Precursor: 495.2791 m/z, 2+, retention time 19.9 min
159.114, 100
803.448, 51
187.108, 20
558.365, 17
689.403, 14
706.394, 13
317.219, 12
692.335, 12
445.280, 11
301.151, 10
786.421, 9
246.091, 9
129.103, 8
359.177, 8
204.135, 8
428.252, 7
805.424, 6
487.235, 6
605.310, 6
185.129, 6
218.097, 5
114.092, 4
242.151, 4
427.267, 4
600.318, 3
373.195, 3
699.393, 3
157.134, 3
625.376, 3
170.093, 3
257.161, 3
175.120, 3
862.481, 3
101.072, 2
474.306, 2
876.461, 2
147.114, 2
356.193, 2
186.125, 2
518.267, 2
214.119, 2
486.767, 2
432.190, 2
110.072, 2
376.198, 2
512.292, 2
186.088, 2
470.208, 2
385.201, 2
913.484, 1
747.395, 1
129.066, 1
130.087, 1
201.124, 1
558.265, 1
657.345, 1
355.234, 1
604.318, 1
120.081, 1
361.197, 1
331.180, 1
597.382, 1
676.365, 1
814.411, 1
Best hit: SVNMIQLGK [secure, 99%]
Mods: none | Monoisotopic mass: 988.5376 Da | Mass error: +6.2 ppm | Protein: Dimethyl sulfoxide reductase DmsA (DEACI_1820, A0A8S0XWP5)
Explained peaks:
159.114, 100 a2
803.448, 51 y7
187.108, 20 b2
558.365, 17 y5
689.403, 14 y6
706.394, 13 unassigned
317.219, 12 y3
692.335, 12 unassigned
445.280, 11 y4
301.151, 10 b3
786.421, 9 b7
246.091, 9 int(NM)
129.103, 8 y1-18
359.177, 8 int(NMI)
204.135, 8 y2
428.252, 7 y4-17
805.424, 6 unassigned
487.235, 6 int(NMIQ)
605.310, 6 unassigned
185.129, 6 unassigned
218.097, 5 int(NM-28)
114.092, 4 unassigned
242.151, 4 int(IQ)
427.267, 4 y4-18
600.318, 3 unassigned
373.195, 3 int(MIQ)
699.393, 3 unassigned
157.134, 3 unassigned
625.376, 3 unassigned
170.093, 3 unassigned
257.161, 3 unassigned
175.120, 3 unassigned
862.481, 3 unassigned
101.072, 2 imm Q
474.306, 2 unassigned
876.461, 2 unassigned
147.114, 2 y1
356.193, 2 unassigned
186.125, 2 y2-18
518.267, 2 unassigned
214.119, 2 int(VN)
486.767, 2 precursor-17^2
432.190, 2 b4
110.072, 2 unassigned
376.198, 2 unassigned
512.292, 2 unassigned
186.088, 2 unassigned
470.208, 2 unassigned
385.201, 2 unassigned
913.484, 1 unassigned
747.395, 1 unassigned
129.066, 1 unassigned
130.087, 1 y1-17
201.124, 1 unassigned
558.265, 1 unassigned
657.345, 1 unassigned
355.234, 1 int(IQL)
604.318, 1 unassigned
120.081, 1 unassigned
361.197, 1 unassigned
331.180, 1 unassigned
597.382, 1 unassigned
676.365, 1 unassigned
814.411, 1 unassigned
Likely interfering peptide: GAGVTMSLVR, charge 2, m/z 495.78; its peaks: b2 129.066, y1 175.120, b3 186.088, y4 474.306, y6 706.394, y8 862.481

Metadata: This one is from Acididesulfobacillus acetoxydans. Recorded for this sample: strain: DSM 29876; material: cells; medium: anoxic basal medium with glycerol and yeast extract; time: mid-exponential phase; treatment: nitrate as electron acceptor (20 mM nitrate). The enzyme used for digestion was trypsin. The instrument in this experiment was Orbitrap Exploris 480; ions were fragmented by HCD.